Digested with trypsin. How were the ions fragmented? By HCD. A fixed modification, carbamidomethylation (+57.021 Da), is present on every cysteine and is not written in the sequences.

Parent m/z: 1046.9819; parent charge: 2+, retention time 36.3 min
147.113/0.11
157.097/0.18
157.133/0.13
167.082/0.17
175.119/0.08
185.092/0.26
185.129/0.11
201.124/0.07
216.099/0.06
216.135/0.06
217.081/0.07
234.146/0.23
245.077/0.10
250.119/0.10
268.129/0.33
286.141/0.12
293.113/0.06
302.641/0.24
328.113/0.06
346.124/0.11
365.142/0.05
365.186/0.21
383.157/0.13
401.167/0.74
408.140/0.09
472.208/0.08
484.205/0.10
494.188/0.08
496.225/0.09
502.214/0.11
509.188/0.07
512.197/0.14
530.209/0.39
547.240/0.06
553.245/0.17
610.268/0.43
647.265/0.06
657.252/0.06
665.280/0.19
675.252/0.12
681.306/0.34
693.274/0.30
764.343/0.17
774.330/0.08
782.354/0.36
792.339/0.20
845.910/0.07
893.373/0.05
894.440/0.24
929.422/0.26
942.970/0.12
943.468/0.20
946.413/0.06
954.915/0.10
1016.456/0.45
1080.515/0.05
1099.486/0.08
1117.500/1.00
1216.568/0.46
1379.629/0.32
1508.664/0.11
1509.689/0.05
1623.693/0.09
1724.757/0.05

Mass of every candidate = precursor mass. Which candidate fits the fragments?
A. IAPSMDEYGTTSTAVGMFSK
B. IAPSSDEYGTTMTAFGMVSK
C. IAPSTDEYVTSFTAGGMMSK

Final answer: C, IAPSTDEYVTSFTAGGMMSK.

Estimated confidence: high, 99%
What each peak is:
147.113 → y1+
234.146 → y2+
365.186 → y3+
496.225 → y4+
553.245 → y5+
610.268 → y6+
681.306 → y7+
782.354 → y8+
929.422 → y9+
1016.456 → y10+
1117.500 → y11+
1216.568 → y12+
1379.629 → y13+
1508.664 → y14+
1623.693 → y15+
1724.757 → y16+
954.915 → y18++
185.129 → b2+
216.135 → y2-H2O+
764.343 → y8-H2O+
1099.486 → y11-H2O+
946.413 → y18-NH3++
157.133 → a2+
157.097 → int(PS-CO)
167.082 → int(PS-H2O)
185.092 → int(PS)
201.124 → int(VT)
217.081 → int(TD)
245.077 → int(DE)
268.129 → int(PST-H2O)
286.141 → int(PST)
293.113 → int(EY)
328.113 → int(TDE-H2O)
346.124 → int(TDE)
401.167 → int(PSTD)
408.140 → int(DEY)
509.188 → int(TDEY)
530.209 → int(PSTDE)
693.274 → int(PSTDEY)